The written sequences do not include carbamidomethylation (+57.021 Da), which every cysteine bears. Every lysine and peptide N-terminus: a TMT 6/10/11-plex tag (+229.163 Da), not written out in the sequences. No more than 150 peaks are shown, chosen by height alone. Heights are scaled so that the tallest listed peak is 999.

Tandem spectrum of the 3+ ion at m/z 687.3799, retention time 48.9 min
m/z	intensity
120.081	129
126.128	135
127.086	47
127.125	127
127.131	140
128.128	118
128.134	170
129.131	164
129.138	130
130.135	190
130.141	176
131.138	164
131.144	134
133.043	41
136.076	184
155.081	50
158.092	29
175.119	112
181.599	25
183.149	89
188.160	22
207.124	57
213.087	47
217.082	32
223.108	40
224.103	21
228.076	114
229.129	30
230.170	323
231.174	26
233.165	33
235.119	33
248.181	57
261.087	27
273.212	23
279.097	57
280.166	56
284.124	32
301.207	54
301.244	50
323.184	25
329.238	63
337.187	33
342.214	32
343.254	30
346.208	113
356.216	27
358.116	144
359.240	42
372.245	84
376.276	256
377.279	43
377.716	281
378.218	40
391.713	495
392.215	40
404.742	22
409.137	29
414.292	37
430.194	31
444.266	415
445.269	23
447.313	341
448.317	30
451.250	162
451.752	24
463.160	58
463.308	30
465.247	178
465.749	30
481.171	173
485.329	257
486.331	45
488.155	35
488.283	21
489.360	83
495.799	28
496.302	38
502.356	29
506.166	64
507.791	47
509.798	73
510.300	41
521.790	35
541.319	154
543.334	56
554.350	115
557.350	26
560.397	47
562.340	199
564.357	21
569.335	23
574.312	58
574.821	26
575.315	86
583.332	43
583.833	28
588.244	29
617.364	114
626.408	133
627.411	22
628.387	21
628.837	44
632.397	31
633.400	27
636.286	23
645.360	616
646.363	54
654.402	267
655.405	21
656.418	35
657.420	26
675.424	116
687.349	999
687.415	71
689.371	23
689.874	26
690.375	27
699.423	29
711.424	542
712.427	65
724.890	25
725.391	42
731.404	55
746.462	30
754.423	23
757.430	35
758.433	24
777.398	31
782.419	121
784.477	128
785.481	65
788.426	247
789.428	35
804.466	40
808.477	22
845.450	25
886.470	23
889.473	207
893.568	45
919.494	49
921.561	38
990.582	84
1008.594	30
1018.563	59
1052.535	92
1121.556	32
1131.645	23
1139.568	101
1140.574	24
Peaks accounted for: 126.13 tag reporter; 127.13 tag reporter; 127.13 tag reporter; 128.13 tag reporter; 128.13 tag reporter; 129.13 tag reporter; 129.14 tag reporter; 130.14 tag reporter; 130.14 tag reporter; 131.14 tag reporter; 131.14 tag reporter; 136.08 Y immonium; 158.09 y1-NH3; 175.12 y1; 229.13 y2-NH3; 230.17 cleaved tag; 231.17 cleaved tag iso1; 301.24 a1; 329.24 b1; 342.21 y3-NH3; 359.24 y3; 444.27 b2; 445.27 b2 iso1; 488.28 y4; 541.32 b3; 575.32 y5; 626.41 a4; 627.41 a4 iso1; 654.40 b4; 655.41 b4 iso1; 711.42 b5; 712.43 b5 iso1; 731.40 y7; 788.43 y8; 789.43 y8 iso1; 808.48 b6; 889.47 y9; 893.57 a7; 921.56 b7; 990.58 b8-H2O; 1008.59 b8; 1052.54 y10; 1121.56 y11-H2O; 1139.57 y11; 1140.57 y11 iso1
Proposed sequence: VDPIGPLSYTGGVSELAR (high)
PTMs: only the fixed ones | Calculated mass: 2059.1153 Da | Intensity explained: 39% | Backbone bonds with an ion: 15 of 17 | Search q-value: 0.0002 | Measured neutral mass: 2059.118 Da | Residues the ladder does not order: G12-V13, L16-A17

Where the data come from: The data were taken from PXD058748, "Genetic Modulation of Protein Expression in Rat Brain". The sample was sourced from Rattus norvegicus. Recorded for this sample: material: whole brain. Proteolysis: trypsin. These are HCD spectra acquired on Orbitrap Fusion.